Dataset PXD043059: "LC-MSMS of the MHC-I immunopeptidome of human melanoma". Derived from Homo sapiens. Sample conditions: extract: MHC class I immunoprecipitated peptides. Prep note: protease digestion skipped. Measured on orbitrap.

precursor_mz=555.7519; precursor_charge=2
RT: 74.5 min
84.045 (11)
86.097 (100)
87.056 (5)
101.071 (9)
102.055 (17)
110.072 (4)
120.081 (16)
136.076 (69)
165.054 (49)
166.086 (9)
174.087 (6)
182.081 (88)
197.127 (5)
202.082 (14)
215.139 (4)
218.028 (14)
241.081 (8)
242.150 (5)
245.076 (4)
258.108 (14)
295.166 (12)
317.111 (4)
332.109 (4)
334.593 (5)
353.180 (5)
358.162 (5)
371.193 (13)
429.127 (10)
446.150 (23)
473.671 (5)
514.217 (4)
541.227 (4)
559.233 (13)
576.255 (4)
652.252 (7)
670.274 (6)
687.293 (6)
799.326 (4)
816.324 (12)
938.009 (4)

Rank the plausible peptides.
1. NSDELQELY, probability 99%

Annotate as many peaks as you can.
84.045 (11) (imm E-H2O)
86.097 (100) (imm L/I)
87.056 (5) (a1)
101.071 (9) (imm Q)
102.055 (17) (imm E)
110.072 (4) (unassigned)
120.081 (16) (unassigned)
136.076 (69) (imm Y)
165.054 (49) (unassigned)
166.086 (9) (unassigned)
174.087 (6) (a2)
182.081 (88) (y1)
197.127 (5) (unassigned)
202.082 (14) (b2)
215.139 (4) (unassigned)
218.028 (14) (unassigned)
241.081 (8) (unassigned)
242.150 (5) (internal LQ)
245.076 (4) (internal DE)
258.108 (14) (internal QE)
295.166 (12) (y2)
317.111 (4) (b3)
332.109 (4) (internal SDE)
334.593 (5) (unassigned)
353.180 (5) (internal ELQ-H2O)
358.162 (5) (internal DEL)
371.193 (13) (internal ELQ)
429.127 (10) (b4-NH3)
446.150 (23) (b4)
473.671 (5) (unassigned)
514.217 (4) (unassigned)
541.227 (4) (b5-H2O)
559.233 (13) (b5)
576.255 (4) (unassigned)
652.252 (7) (unassigned)
670.274 (6) (b6-NH3)
687.293 (6) (b6)
799.326 (4) (unassigned)
816.324 (12) (b7)
938.009 (4) (unassigned)